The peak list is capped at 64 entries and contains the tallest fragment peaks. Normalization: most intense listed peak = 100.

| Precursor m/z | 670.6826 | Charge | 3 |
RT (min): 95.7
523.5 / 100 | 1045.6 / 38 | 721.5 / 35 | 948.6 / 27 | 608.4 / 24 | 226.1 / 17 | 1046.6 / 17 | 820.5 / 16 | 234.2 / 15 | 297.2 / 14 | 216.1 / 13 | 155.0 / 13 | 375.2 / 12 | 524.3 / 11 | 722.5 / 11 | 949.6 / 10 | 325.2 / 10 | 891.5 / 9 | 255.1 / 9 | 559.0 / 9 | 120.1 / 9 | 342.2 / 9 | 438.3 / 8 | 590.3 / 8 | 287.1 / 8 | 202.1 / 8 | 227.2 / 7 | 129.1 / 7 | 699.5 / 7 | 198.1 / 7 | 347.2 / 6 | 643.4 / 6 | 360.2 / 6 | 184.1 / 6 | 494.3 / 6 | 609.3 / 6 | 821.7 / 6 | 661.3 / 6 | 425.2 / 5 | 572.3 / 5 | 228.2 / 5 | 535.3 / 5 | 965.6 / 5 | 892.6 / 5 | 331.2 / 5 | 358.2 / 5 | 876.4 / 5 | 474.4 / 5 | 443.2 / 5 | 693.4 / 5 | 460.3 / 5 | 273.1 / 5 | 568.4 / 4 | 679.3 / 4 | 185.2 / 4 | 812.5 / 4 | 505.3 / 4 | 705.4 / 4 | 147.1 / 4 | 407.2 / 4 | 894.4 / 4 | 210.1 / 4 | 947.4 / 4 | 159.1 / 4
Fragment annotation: y10++ (523.5); y10 (1045.6); y6 (721.5); y9 (948.6); y5 (608.4); y10 iso1 (1046.6); y7 (820.5); y2 (234.2); y2-H2O (216.1); y6 iso1 (722.5); y9 iso1 (949.6); y8 (891.5); b4-H2O (255.1); y11++ (559.0); immonium F (120.1); b5-H2O (342.2); b7-H2O or y5-H2O (590.3); b3 (202.1); y1-H2O (129.1); y3 (347.2); b5 (360.2); b3-H2O (184.1); y4 (494.3); y5 iso1 (609.3); y7 iso1 (821.7); b8-H2O (661.3); b11 (965.6); y8 iso1 (892.6); b10-H2O (876.4); b6-H2O (443.2); b4 (273.1); b8 (679.3); y1 (147.1); b10 (894.4)
Call: GGSASTFASQAPGAVINFISK, 99%
Elemental formula: C89H140N24O29
Share of listed intensity explained: 69%
Bond coverage: 15 of 20
Stretches of unproven order: G1-S3, T6-A8, S9-Q10

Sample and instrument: Organisms in this study: Rhizobium sp. Leaf68 and Sphingomonas sp. Leaf257. Digest: trypsin. Instrument: Orbitrap Fusion; fragmentation: HCD. Low-resolution MS/MS; allow 0.5 m/z on fragment masses.